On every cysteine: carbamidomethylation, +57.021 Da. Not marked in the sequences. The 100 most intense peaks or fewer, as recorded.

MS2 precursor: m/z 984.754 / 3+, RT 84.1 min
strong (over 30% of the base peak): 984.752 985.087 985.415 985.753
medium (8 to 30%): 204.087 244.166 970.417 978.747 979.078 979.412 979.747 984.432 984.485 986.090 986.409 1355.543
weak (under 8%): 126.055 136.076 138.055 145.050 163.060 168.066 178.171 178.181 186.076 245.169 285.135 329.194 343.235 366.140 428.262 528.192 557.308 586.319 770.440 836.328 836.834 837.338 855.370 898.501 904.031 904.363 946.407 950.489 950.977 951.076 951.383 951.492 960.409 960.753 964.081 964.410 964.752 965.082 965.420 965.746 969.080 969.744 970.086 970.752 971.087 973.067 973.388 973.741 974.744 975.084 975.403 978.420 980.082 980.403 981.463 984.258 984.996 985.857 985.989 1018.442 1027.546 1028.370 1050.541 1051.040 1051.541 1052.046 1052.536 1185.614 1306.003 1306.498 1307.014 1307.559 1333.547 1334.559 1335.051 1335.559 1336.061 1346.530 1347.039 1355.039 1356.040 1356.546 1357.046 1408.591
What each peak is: 244.166 = y2 +PK; 343.235 = y3 +V; 586.319 = y5 +NE; 770.440 = y7 +AL; 898.501 = y8 +Q; 1027.546 = y9 +E; 1185.614 = y11 +SA; 1334.559 = y24(2+); 285.135 = b2 +HF; 855.370 = b8; 1018.442 = b9 +Y; 1355.039 = b24(2+); 978.747 = p-H2O(3+); 984.752 = p(3+); 136.076 = immonium Y; 245.169 = y2 M+1; 979.078 = p-H2O(3+) M+1; 979.412 = p-H2O(3+) M+2; 979.747 = p-H2O(3+) M+3; 985.087 = p(3+) M+1; 985.415 = p(3+) M+2; 985.753 = p(3+) M+3; 1335.051 = y24(2+) M+1; 1335.559 = y24(2+) M+2; 1336.061 = y24(2+) M+3; 1355.543 = b24(2+) M+1; 1356.040 = b24(2+) M+2; 1356.546 = b24(2+) M+3
Peptide call: HFANANAEYFAADYESAEQALNEVPK and an iron(III) ion in place of three protons (+52.911 Da), position not fixed by the fragments
Confidence in the match: probable, 90%
Runners-up: none close
Precursor neutral mass: 2951.240 Da

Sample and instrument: Protein digestion was performed with trypsin. For these measurements the instrument was Orbitrap Fusion Lumos and fragmentation was done by HCD.